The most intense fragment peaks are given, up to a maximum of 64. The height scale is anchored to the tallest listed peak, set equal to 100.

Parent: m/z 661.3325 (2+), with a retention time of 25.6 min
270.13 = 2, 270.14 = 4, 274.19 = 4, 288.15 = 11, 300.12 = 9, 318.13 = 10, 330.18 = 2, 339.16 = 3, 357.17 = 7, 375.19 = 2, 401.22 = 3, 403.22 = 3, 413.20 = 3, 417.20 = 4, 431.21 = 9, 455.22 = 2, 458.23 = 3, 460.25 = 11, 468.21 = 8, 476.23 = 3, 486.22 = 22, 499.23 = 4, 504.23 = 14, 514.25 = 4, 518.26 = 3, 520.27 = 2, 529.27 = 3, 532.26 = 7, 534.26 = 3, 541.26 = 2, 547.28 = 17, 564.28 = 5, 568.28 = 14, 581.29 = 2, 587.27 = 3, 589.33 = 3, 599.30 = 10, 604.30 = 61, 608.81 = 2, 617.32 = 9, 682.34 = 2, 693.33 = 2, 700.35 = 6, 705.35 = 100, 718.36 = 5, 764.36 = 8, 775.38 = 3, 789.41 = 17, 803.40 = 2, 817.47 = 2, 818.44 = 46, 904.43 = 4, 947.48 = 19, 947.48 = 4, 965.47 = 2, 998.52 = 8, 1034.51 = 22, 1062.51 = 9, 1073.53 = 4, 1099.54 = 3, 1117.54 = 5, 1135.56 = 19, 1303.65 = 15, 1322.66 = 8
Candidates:
1. SVTSEITGSGEVR, confident
PTMs: none
Molecular formula: C53H92N16O23
Theoretical neutral mass: 1320.6521 Da
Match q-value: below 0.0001
Organism: Caulobacter vibrioides
Fragment matches: {"b3-H2O": 270.14, "y2": 274.19, "b3": 288.15, "int. TSE-H2O": 300.12, "int. TSE": 318.13, "b4-H2O": 357.17, "b4": 375.19, "int. VTSE": 417.20, "int. TSEI": 431.21, "y4": 460.25, "a5": 476.23, "b5-H2O": 486.22, "b5": 504.23, "y5-H2O": 529.27, "y5": 547.28, "y11(2+)": 568.28, "b6-H2O": 599.30, "y6": 604.30, "y12-H2O(2+)": 608.81, "b6": 617.32, "b7-H2O": 700.35, "y7": 705.35, "b7": 718.36, "b8": 775.38, "y8": 818.44, "y9": 947.48, "y10": 1034.51, "y11-H2O": 1117.54, "y11": 1135.56}

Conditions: The sample originates from Caulobacter vibrioides NA1000. Sample conditions: strain: NA1000; material: whole cells. Protein digestion was performed with trypsin. MS used: timsTOF Pro.